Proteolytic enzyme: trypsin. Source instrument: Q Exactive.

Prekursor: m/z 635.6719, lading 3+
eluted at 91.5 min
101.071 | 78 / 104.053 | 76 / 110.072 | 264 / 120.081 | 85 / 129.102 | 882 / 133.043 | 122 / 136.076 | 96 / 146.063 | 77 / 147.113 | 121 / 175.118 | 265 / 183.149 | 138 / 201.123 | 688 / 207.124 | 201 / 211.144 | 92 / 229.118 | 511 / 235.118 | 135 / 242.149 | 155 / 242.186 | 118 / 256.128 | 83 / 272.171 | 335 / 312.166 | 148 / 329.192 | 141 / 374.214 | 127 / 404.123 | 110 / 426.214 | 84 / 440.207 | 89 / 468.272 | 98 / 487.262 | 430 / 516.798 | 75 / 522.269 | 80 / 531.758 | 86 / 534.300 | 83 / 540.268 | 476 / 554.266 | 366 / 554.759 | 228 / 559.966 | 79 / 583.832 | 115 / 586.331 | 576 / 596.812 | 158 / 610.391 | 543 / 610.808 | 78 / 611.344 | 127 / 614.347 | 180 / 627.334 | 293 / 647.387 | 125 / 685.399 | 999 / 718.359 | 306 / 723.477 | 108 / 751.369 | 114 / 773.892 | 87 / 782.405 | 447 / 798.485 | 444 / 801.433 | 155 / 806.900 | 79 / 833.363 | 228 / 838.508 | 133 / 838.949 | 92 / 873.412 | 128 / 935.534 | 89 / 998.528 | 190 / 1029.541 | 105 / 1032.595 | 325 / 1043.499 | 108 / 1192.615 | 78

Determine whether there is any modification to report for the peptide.
Yes, this peptide has carbamidomethylation on C7.

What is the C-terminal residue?
R = arginine.

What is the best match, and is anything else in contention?
  DLLKNEC(cam)PHIVVGTPGR (0.99)

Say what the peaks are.
y1 at 175.118; y3 at 329.192; y5 at 487.262; y6 at 586.331; y7 at 685.399; y8 at 798.485; y9 at 935.534; y9²⁺ at 468.272; y10 at 1032.595; y10²⁺ at 516.798; y11 at 1192.615; y11²⁺ at 596.812; y13²⁺ at 718.359; y14²⁺ at 782.405; y15²⁺ at 838.949; b2 at 229.118; b7 at 873.412; b9²⁺ at 554.266; b10²⁺ at 610.808; y3-NH3 at 312.166; y14-NH3²⁺ at 773.892; a2 at 201.123; internal PH-CO at 207.124; internal PH at 235.118; internal LK at 242.186; internal GTP at 256.128; internal NEC(cam) at 404.123; imm(H) at 110.072; imm(C(cam)) at 133.043

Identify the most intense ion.
m/z 685.399 represents y7, namely the last 7 residues (VVGTPGR), charge 1+.

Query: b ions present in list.
b2, b7, b9 and b10.

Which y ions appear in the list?
y1, y3, y5, y6, y7, y8, y9, y10, y11, y13, y14 and y15.

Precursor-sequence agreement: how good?
We calculate m/z 635.6719, so the error is 0.0 ppm.